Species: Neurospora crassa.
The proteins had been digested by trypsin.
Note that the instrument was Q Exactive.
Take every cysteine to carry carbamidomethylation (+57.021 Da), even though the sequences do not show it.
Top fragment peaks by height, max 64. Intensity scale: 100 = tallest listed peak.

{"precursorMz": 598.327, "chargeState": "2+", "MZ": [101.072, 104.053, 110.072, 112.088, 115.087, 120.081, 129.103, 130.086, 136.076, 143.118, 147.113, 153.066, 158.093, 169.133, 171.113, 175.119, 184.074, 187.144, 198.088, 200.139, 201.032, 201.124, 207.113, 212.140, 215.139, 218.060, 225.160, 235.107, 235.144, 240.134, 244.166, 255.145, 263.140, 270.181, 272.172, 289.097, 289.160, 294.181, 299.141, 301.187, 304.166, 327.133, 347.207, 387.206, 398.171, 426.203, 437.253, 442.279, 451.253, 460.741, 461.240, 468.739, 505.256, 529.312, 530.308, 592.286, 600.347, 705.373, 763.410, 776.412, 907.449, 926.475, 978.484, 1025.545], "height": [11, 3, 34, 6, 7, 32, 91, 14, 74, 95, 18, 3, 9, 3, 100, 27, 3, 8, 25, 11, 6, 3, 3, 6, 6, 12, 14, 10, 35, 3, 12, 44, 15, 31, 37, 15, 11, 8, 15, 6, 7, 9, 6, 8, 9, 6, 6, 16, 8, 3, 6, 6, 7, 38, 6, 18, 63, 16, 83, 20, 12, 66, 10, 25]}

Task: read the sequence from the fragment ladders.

Taking the precursor at m/z 598.327 with its charge of 2+, we get a neutral mass of 1194.639 Da.

With water plus a proton (19.018) as the starting point, the y ladder from the C-terminus reads:
y1 175.119: +156.101 = R
y2 272.172: +97.053 = P
y4 442.279: +170.107 = possibly A + V, or G + L/I (order not shown)
y5 529.312: +87.033 = S
y6 600.347: +71.035 = A
y7 763.410: +163.063 = Y
y8 926.475: +163.065 = Y
y9 1025.545: +99.070 = V
How far from the last y ion to MH+? 170.10 = possibly A + V, or G + L/I (order not shown)

The b series is read from the N-terminus and starts from a proton (1.007):
b2 171.113: +170.106 = possibly A + V, or G + L/I (order not shown)
b3 270.181: +99.068 = V

These steps get as far as [170.106 Da]VYYAS[170.107 Da]PR, leaving the gaps open.

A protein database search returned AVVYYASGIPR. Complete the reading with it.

AV weighs 170.106, for the gap of 170.106.
GI weighs 170.106, for the gap of 170.107.
The peptide's calculated mass is 1194.640 Da.

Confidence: high
Assigned peaks: y1 175.119; y2 272.172; y4 442.279; y5 529.312; y6 600.347; y7 763.410; y8 926.475; y9 1025.545; b2 171.113; b3 270.181; y1-17 158.093; y2-17 255.145; a2 143.118; int(YA-28) 207.113; int(YA) 235.107; int(VY-28) 235.144; int(VY) 263.140; int(YY-28) 299.141; int(YY) 327.133; int(YYA) 398.171; int(VYY) 426.203; immonium R-17 112.088; immonium Y 136.076